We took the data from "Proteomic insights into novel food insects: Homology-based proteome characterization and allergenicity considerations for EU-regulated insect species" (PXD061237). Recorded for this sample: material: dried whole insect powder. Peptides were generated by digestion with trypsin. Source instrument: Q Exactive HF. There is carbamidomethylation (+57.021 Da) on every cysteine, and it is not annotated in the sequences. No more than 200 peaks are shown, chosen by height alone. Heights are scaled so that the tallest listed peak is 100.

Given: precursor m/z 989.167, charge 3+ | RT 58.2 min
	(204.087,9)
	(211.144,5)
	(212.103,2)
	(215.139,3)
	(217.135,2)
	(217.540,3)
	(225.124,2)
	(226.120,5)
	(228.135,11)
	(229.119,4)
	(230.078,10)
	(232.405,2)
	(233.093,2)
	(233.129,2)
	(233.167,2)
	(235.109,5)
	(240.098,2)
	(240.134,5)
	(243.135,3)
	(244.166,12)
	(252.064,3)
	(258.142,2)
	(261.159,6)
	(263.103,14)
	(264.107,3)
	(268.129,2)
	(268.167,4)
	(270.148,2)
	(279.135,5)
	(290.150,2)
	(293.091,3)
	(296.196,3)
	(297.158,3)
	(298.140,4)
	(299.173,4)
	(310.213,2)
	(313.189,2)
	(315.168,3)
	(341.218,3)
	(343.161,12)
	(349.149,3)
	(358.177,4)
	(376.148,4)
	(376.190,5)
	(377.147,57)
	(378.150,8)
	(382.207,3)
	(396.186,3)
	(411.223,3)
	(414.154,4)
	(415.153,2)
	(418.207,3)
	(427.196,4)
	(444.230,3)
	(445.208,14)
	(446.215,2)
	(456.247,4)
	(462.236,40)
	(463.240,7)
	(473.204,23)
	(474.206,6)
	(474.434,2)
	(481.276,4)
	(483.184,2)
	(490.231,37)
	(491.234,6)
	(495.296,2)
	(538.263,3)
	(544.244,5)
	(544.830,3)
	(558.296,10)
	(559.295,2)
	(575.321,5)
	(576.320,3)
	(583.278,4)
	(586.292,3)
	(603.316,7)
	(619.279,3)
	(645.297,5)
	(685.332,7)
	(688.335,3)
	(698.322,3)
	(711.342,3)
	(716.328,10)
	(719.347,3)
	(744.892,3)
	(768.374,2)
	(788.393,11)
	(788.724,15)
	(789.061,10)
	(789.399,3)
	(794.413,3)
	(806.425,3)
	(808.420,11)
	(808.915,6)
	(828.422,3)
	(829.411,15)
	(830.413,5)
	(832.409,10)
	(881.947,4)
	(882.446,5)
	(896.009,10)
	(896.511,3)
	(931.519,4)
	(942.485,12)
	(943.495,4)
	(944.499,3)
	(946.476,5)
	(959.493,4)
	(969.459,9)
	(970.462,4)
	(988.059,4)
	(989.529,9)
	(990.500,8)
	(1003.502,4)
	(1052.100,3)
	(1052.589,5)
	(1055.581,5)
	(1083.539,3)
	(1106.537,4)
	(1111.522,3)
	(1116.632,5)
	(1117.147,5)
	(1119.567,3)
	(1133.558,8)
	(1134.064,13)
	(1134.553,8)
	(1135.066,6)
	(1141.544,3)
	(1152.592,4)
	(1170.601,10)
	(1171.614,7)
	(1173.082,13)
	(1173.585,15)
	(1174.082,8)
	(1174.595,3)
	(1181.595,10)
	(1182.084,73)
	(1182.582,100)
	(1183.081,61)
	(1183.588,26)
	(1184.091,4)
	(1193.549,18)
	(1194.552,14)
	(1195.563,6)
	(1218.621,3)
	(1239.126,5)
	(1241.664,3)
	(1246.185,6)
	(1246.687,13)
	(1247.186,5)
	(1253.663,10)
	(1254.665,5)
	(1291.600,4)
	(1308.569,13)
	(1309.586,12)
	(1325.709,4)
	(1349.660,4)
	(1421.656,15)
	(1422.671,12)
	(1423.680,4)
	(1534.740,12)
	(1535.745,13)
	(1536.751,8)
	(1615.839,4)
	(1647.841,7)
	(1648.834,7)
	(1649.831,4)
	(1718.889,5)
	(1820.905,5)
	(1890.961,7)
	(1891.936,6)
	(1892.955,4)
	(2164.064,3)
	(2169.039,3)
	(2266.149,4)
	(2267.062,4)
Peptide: FDNIIPPYDATAILLN[+0.9840]SHHFFTFDR
Estimated confidence: 99%
Also possible: -
Mods: deamidation on N16
Calculated monoisotopic mass: 2964.4446 Da
Protein match: Apolipophorins (Q9U943)
Residues: 2806-2830
Identified fragments: y2 at 290.15, y4 at 538.26, y5 at 685.33, y6 at 832.41, y7 at 969.46, y8 at 1106.54, y9 at 1193.55, y10 at 1308.57, y11 at 1421.66, y11++ at 711.34, y12 at 1534.74, y13 at 1647.84, y14 at 1718.89, y16 at 1890.96, y17++ at 1003.50, y18 at 2169.04, y19++ at 1133.56, y20++ at 1182.08, b2 at 263.10, b3 at 377.15, b4 at 490.23, b5 at 603.32, y20-H2O++ at 1173.08, b4-NH3 at 473.20, b5-NH3 at 586.29, b8-H2O at 942.49, a2 at 235.11, a3 at 349.15, a4 at 462.24, a5 at 575.32, int IP at 211.14, int NI at 228.14, int LN[+0.9840] at 229.12, int DN at 230.08, int NII at 341.22, int DNI at 343.16, int PPY at 358.18, int DNII at 456.25, int PPYDA at 544.24, int PYDATA at 619.28, b2 iso1 at 264.11, b3 iso1 at 378.15, a4 iso1 at 463.24, b4-NH3 iso1 at 474.21, b4 iso1 at 491.23, a5 iso1 at 576.32, b8-H2O iso1 at 943.50, b8-H2O iso2 at 944.50, y7 iso1 at 970.46, y19++ iso1 at 1134.06, y20-H2O++ iso1 at 1173.59, y20-H2O++ iso2 at 1174.08, y20++ iso1 at 1182.58, y20++ iso2 at 1183.08, y20++ iso3 at 1183.59, y9 iso1 at 1194.55, y9 iso2 at 1195.56, y11 iso1 at 1422.67, y11 iso2 at 1423.68, y12 iso1 at 1535.75, y12 iso2 at 1536.75, y13 iso1 at 1648.83, y13 iso2 at 1649.83